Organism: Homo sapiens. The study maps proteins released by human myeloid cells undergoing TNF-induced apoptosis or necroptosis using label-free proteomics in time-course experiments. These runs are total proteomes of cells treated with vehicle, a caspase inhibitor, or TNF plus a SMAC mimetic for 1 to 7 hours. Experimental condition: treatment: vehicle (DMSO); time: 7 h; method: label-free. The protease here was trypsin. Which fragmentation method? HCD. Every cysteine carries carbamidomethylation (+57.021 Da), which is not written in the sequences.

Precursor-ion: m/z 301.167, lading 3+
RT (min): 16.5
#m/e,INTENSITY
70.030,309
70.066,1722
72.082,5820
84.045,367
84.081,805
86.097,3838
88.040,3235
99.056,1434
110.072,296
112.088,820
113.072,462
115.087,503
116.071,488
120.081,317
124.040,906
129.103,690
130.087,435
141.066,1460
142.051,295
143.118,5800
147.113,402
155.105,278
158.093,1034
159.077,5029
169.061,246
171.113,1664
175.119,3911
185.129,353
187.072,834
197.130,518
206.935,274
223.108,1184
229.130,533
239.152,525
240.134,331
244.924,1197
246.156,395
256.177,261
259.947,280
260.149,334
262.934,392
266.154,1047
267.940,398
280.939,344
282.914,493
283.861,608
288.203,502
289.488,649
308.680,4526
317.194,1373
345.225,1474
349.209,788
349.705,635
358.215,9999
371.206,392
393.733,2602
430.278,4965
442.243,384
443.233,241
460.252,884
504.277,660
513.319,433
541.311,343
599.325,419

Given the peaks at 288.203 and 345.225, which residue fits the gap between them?
Measured gap 57.022 versus residue mass 57.021: a match to glycine (G).

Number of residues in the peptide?
A total of 8 residues.

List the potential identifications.
DAVRDGLR
How sure: 99%

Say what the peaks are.
175.119 = y1; 288.203 = y2; 345.225 = y3; 460.252 = y4; 308.680 = y5^2; 358.215 = y6^2; 393.733 = y7^2; 187.072 = b2; 442.243 = b4; 158.093 = y1-NH3; 599.325 = y5-NH3; 349.209 = y6-H2O^2; 349.705 = y6-NH3^2; 169.061 = b2-H2O; 88.040 = a1; 159.077 = a2; 143.118 = AV-CO internal; 171.113 = AV internal; 256.177 = VR internal; 371.206 = VRD internal; 72.082 = immonium V; 86.097 = immonium L/I; 112.088 = immonium R-NH3

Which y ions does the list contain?
y1, y2, y3, y4, y5, y6 and y7.

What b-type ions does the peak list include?
b2 and b4.

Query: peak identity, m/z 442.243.
What appears at m/z 442.243 is b4, namely the first 4 residues (DAVR), charge 1+.

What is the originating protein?
T-complex protein 1 subunit zeta (CCT6A, P40227), residues 389 to 396.